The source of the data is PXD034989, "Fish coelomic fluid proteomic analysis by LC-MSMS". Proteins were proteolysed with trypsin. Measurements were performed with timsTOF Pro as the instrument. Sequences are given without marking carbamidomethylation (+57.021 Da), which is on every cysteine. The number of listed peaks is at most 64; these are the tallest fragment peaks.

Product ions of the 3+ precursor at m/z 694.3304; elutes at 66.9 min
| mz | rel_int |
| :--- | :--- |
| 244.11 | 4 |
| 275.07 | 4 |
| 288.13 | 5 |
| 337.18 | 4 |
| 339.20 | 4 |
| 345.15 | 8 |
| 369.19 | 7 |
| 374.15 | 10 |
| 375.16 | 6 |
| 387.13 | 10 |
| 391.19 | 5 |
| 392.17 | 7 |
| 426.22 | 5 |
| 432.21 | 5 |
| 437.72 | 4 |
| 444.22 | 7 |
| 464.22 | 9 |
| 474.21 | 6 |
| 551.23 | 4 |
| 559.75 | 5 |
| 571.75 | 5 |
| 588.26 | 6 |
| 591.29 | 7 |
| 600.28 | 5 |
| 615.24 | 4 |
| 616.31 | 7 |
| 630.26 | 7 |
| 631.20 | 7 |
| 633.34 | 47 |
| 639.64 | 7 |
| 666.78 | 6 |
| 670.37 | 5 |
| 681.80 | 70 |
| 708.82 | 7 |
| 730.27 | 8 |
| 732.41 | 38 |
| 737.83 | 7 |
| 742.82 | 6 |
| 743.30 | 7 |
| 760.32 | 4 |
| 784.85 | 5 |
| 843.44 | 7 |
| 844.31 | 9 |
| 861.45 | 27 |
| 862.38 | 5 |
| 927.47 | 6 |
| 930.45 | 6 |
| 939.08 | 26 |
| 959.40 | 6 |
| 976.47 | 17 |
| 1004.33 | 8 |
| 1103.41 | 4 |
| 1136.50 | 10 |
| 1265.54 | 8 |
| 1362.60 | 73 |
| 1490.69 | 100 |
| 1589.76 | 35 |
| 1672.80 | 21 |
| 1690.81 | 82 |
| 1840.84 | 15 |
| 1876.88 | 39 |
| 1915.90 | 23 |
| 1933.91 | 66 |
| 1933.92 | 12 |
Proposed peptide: FGWTVKPECDEVNCVLK (very high, 99%)
PTMs: only the fixed ones; Intensity explained: 70%; Precursor neutral mass: 2079.969 Da
Labelled peaks: internal GW 244.11; internal WT 288.13; internal GWT 345.15; internal VNC 374.15; internal PEC 387.13; internal GWTV 444.22; b4-H2O 474.21; y9-H2O 2+ 559.75; b5 591.29; y5-NH3 616.31; internal PECDE 631.20; y5 633.34; b11-NH3 2+ 666.78; y11 2+ 681.80; internal PECDEV 730.27; y6 732.41; y7-H2O 843.44; y7 861.45; b8-H2O 927.47; y8 976.47; y9 1136.50; y10 1265.54; y11 1362.60; y12 1490.69; y13 1589.76; y14-H2O 1672.80; y14 1690.81; y15 1876.88; y16-H2O 1915.90